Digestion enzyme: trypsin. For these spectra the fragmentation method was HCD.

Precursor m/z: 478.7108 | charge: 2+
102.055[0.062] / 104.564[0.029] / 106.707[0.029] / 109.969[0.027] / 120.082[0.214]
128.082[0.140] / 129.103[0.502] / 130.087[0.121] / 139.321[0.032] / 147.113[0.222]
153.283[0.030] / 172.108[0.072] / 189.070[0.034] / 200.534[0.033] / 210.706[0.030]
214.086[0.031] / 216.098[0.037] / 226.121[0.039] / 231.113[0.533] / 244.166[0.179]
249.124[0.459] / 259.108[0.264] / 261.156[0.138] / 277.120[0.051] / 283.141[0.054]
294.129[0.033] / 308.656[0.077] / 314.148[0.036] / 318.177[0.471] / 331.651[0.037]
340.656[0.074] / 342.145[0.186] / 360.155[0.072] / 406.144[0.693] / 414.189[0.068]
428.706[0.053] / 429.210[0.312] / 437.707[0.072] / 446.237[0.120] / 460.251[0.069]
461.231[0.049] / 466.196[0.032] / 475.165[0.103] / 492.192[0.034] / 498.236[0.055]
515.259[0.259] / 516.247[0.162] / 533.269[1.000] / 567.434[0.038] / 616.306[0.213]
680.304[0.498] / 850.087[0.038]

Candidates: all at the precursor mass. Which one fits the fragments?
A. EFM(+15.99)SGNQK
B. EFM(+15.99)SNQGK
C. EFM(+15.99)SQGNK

Candidate C. How many b and y ions match? 7 for A, 7 for B and 9 for C.

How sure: confident
Marked peaks:
mz,ion
147.11,y1
261.16,y2
318.18,y3
446.24,y4
533.27,y5
680.30,y6
340.66,y6(2+)
414.19,y7(2+)
277.12,b2
129.10,y1-H2O
130.09,y1-NH3
429.21,y4-NH3
515.26,y5-H2O
516.25,y5-NH3
616.31,y6-CH4SO
308.66,y6-CH4SO(2+)
331.65,y6-H2O(2+)
259.11,b2-H2O
360.16,b3-CH4SO
406.14,b3-H2O
102.06,a1
249.12,a2
216.10,int SQ
120.08,F immonium